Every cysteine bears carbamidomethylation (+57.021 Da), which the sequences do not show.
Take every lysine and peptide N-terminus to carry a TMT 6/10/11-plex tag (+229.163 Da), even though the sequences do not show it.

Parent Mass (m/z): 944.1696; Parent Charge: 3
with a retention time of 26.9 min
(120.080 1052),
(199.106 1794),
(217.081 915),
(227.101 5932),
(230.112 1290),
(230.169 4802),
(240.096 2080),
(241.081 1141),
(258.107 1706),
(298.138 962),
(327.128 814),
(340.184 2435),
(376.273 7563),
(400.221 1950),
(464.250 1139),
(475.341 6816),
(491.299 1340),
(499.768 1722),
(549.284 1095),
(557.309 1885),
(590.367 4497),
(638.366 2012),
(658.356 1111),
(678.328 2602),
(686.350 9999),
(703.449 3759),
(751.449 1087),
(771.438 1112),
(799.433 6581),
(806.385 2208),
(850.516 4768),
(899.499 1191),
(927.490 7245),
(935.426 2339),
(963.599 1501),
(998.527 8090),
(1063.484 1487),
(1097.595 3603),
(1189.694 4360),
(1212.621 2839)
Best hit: PTEEIQAVDTQEAPEIFLDVK
Certainty: 99%
Modifications: only the fixed ones | Theoretical neutral mass: 2829.5054 Da | Mass error: -6.5 ppm | Share of listed intensity explained: 83% | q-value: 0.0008 | Precursor neutral mass: 2829.487 Da | Stretches of unproven order: P1-E3, T10-A13, P14-E15
Labelled peaks:
b4: 686.350
b7: 998.527
y1: 376.273
b6: 927.490
y2: 475.341
b5: 799.433
int. PE: 227.101
intact tag: 230.169
y5: 850.516
y3: 590.367
y8: 1189.694
y4: 703.449
b8: 1097.595
b9: 1212.621
int. PEI: 340.184
int. QE-H2O: 240.096
b3: 557.309
int. PE-CO: 199.106
int. QE: 258.107
y6: 963.599
int. TQ: 230.112
a6: 899.499
a5: 771.438
a4: 658.356
F immonium: 120.080
int. EAP: 298.138
int. DT: 217.081

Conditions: The digestion used trypsin. The data were collected using HCD fragmentation.